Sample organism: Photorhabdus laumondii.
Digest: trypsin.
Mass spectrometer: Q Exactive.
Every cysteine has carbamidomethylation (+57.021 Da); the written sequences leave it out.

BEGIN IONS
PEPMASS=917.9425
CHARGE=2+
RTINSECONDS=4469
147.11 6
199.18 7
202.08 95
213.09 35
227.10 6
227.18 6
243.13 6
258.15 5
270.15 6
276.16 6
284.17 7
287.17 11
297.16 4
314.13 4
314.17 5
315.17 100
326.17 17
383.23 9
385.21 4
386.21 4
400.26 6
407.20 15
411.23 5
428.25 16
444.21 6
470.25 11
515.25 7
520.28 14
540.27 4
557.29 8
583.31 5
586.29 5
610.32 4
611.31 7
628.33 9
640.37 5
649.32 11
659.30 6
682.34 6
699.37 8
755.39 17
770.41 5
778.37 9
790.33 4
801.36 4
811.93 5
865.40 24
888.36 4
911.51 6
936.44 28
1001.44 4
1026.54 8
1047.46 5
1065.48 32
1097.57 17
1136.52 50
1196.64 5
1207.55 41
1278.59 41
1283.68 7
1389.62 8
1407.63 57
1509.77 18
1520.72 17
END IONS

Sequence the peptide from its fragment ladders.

Neutral precursor mass: 1833.870 Da, from m/z 917.9425 at charge 2+.

The y-ion series, read from the C-terminus, with a start of 19.018 (water plus a proton):
y1 147.11: +128.09 = K
y2 276.16: +129.05 = E
y3 407.20: +131.04 = M
y4 520.28: +113.08 = L/I
y5 649.32: +129.04 = E
y6 778.37: +129.05 = E
y7 865.40: +87.03 = S
y8 936.44: +71.04 = A
y9 1065.48: +129.04 = E
y10 1136.52: +71.04 = A
y11 1207.55: +71.03 = A
y12 1278.59: +71.04 = A
y13 1407.63: +129.04 = E
y14 1520.72: +113.09 = L/I
Delta mass, final y ion to intact peptide (MH+): 314.16 = possibly K + W, or Q + W (order not shown)

b ladder, read from the N-terminal end, beginning with a proton (1.007):
b2 202.08: +201.07 = possibly N + S (order not shown)
b3 315.17: +113.09 = L/I
b4 428.25: +113.08 = L/I
b5 557.29: +129.04 = E
b6 628.33: +71.04 = A
b7 699.37: +71.04 = A
b8 770.41: +71.04 = A

Putting the steps together: [201.07 Da]LLEAAAEASEELMEK. This is not a full sequence. Read L as L or I.

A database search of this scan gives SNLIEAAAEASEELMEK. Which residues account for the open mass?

SN accounts for the 201.07 gap (calc. 201.075).
Total: 1833.867 Da calculated, 1833.870 Da from the precursor.

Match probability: 0.99
Matched peaks:
147.11,y(1)
199.18,internal LI-CO
202.08,b(2)
227.18,internal LI
243.13,internal IE
258.15,y(2)-H2O
276.16,y(2)
287.17,a(3)
297.16,b(3)-H2O
314.17,internal IEA
315.17,b(3)
385.21,internal IEAA
400.26,a(4)
407.20,y(3)
411.23,b(4)-NH3
428.25,b(4)
520.28,y(4)
540.27,b(5)-NH3
557.29,b(5)
610.32,b(6)-H2O
611.31,b(6)-NH3
628.33,b(6)
649.32,y(5)
682.34,b(7)-NH3
699.37,b(7)
770.41,b(8)
778.37,y(6)
865.40,y(7)
936.44,y(8)
1047.46,y(9)-H2O
1065.48,y(9)
1136.52,y(10)
1207.55,y(11)
1278.59,y(12)
1389.62,y(13)-H2O
1407.63,y(13)
1520.72,y(14)